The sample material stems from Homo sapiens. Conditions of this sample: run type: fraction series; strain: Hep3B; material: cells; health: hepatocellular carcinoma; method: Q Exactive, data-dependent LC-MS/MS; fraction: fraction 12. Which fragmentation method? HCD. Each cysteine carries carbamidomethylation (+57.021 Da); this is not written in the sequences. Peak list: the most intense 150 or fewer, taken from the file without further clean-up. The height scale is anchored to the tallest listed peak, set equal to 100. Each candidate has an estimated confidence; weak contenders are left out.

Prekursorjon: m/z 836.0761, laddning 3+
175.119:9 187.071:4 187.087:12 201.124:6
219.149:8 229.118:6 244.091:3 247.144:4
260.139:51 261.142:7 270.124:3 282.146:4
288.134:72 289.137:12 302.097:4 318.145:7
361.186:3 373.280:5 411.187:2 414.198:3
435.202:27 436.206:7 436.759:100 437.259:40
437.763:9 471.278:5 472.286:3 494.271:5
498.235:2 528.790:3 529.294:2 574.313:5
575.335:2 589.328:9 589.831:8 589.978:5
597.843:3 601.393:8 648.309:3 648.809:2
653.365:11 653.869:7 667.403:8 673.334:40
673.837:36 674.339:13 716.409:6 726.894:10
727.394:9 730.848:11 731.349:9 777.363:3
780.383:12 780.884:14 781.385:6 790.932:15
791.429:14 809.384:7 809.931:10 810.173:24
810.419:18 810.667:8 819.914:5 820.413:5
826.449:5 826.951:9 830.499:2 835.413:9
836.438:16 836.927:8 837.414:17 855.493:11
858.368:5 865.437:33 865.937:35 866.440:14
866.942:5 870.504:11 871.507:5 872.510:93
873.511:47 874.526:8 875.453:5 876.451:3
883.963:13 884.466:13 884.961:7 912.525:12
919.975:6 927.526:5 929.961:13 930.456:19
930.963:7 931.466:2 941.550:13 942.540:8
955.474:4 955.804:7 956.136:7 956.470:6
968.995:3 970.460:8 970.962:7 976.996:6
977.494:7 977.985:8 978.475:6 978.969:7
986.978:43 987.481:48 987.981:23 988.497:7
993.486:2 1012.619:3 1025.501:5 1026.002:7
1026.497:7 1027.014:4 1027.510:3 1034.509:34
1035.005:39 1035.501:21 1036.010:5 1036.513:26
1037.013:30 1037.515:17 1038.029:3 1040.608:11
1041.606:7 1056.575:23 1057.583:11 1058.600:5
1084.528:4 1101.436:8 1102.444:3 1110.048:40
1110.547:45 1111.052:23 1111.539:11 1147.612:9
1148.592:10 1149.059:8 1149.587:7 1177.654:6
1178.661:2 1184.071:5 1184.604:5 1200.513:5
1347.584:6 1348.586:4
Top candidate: TWFVNEGLVDGWDDPRFPTVR
Confidence: 99%
PTMs: none
Molecular formula: C116H164N30O33
Calculated monoisotopic mass: 2505.2077 Da
Matched intensity: 57%
Protein: Bifunctional glutamate/proline--tRNA ligase (EPRS1, P07814)
Protein positions: 439-459
Taxon: Homo sapiens
Precursor neutral mass: 2505.206 Da
Order taken from the database: T1-W2, G7-L8, G11-D13, P15-V20
Peak identities:
- 175.119: y1
- 187.071: EG internal
- 201.124: TV internal
- 219.149: FV-CO internal
- 244.091: NE internal
- 247.144: FV internal
- 260.139: a2
- 261.142: a2 isotope
- 270.124: b2-H2O
- 288.134: b2
- 289.137: b2 isotope
- 361.186: FVN internal
- 414.198: NEGL internal
- 435.202: b3
- 436.206: b3 isotope
- 436.759: y7++
- 437.259: y7++ isotope
- 437.763: y7++ 2nd isotope
- 494.271: y8++
- 648.309: b5
- 673.334: y11++
- 673.837: y11++ isotope
- 674.339: y11++ 2nd isotope
- 730.848: y12++
- 731.349: y12++ isotope
- 777.363: b6
- 780.383: y13++
- 780.884: y13++ isotope
- 781.385: y13++ 2nd isotope
- 865.437: y15++
- 865.937: y15++ isotope
- 866.440: y15++ 2nd isotope
- 866.942: y15++ 3rd isotope
- 872.510: y7
- 873.511: y7 isotope
- 929.961: y16++
- 930.456: y16++ isotope
- 930.963: y16++ 2nd isotope
- 931.466: y16++ 3rd isotope
- 986.978: y17++
- 987.481: y17++ isotope
- 987.981: y17++ 2nd isotope
- 1036.513: y18++
- 1037.013: y18++ isotope
- 1037.515: y18++ 2nd isotope
- 1110.048: y19++
- 1110.547: y19++ isotope
- 1111.052: y19++ 2nd isotope